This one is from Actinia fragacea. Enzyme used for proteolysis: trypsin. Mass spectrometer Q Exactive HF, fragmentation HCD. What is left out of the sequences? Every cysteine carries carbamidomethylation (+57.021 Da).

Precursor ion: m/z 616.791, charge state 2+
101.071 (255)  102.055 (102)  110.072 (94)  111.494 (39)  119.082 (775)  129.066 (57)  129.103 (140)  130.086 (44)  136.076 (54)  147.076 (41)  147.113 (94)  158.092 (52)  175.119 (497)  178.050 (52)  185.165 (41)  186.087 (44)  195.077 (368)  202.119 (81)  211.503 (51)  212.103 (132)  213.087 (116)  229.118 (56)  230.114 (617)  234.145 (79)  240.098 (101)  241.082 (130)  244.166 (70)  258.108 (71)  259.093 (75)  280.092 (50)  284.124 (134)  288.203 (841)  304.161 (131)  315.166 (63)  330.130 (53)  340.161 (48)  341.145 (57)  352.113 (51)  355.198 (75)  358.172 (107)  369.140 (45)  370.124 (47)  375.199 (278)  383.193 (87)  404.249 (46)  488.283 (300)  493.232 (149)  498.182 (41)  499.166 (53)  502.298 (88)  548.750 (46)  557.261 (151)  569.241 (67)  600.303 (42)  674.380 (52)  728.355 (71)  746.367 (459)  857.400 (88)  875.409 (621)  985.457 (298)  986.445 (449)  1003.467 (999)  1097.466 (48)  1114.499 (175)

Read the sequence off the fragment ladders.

The uncharged mass of the precursor at m/z 616.791 (2+) is 1231.567 Da.

Here is the y series, read from the C-terminus and starting from water plus a proton (19.018):
y1 175.119: +156.101 = R
y2 304.161: +129.042 = E
y3 375.199: +71.038 = A
y4 488.283: +113.084 = L/I
y6 746.367: +258.084 = possibly E + E
y7 875.409: +129.042 = E
y8 1003.467: +128.058 = Q
Step from the final y ion to the whole peptide (MH+): 229.11 = a gap (could be Q + T, in either order)

b series, read from the N-terminus, starting from a proton (1.007):
b2 230.114: +229.107 = a gap (could be Q + T, in either order)
b3 358.172: +128.058 = Q

Combined: <gap 229.107>QE<gap 258.084>LAER. These steps give only the mass of each gap. L stands for leucine or isoleucine, which have the same mass.

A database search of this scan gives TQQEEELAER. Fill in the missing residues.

The gap of 229.107 is TQ, calculated 229.106.
The gap of 258.084 is EE, calculated 258.085.
Its calculated mass is 1231.568 Da, and the precursor gives 1231.567.

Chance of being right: 0.99
Peak assignments:
175.119,y1
304.161,y2
375.199,y3
488.283,y4
746.367,y6
875.409,y7
1003.467,y8
230.114,b2
358.172,b3
158.092,y1-NH3
600.303,y5-NH3
728.355,y6-H2O
857.400,y7-H2O
985.457,y8-H2O
986.445,y8-NH3
493.232,y8-H2O²⁺
1114.499,y9-NH3
557.261,y9-H2O²⁺
212.103,b2-H2O
213.087,b2-NH3
340.161,b3-H2O
341.145,b3-NH3
202.119,a2
240.098,int(QE-H2O)
241.082,int(EE-H2O)
258.108,int(QE)
259.093,int(EE)
101.071,Imm-Q
102.055,Imm-E